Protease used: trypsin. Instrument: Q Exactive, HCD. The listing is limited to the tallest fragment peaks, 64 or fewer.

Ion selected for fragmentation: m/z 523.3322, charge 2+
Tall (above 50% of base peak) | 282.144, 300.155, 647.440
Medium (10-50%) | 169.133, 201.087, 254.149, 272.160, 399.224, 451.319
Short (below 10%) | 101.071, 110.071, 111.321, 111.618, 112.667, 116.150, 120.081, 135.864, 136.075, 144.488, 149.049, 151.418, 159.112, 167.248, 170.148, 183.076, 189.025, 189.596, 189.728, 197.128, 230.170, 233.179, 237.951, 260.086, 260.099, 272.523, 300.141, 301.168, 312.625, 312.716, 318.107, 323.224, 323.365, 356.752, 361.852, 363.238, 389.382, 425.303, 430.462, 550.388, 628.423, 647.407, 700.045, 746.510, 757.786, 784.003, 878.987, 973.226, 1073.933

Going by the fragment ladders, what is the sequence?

Converting the precursor at m/z 523.3322 (2+) to neutral mass gives 1044.650 Da.

y-ion ladder, read starting at the C-terminus, from H2O plus a proton (19.018):
y1 451.319: +432.301 = K(+304.21)
y2 550.388: +99.069 = V
y3 647.440: +97.052 = P
y4 746.510: +99.070 = V
Interval from the last y ion to the full peptide (MH+): 299.15 = a gap, perhaps L/I + W

b ladder, starting at 1.007 for a proton, read from the N-terminus:
b2 201.087: +200.080 = a gap, perhaps A + E
b3 300.155: +99.068 = V
b4 399.224: +99.069 = V
Subtracting water and the last b ion from MH+: 628.42 = residues not identified by this step

That gives [200.080 Da]VVPVK(tmtpro); these steps do not settle the rest.

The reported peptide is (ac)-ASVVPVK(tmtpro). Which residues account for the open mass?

200.080: (ac)-AS, 200.080 by calculation
Total: 1044.650 Da calculated, 1044.650 Da from the precursor.

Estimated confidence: 99%
Peak labels: y3 at 647.440 | b3 at 300.155 | b3-18 at 282.144 | y1 at 451.319 | a3 at 272.160 | b2 at 201.087 | internal VP-28 at 169.133 | b4 at 399.224 | internal VP at 197.128 | y4 at 746.510 | y2 at 550.388 | b2-18 at 183.076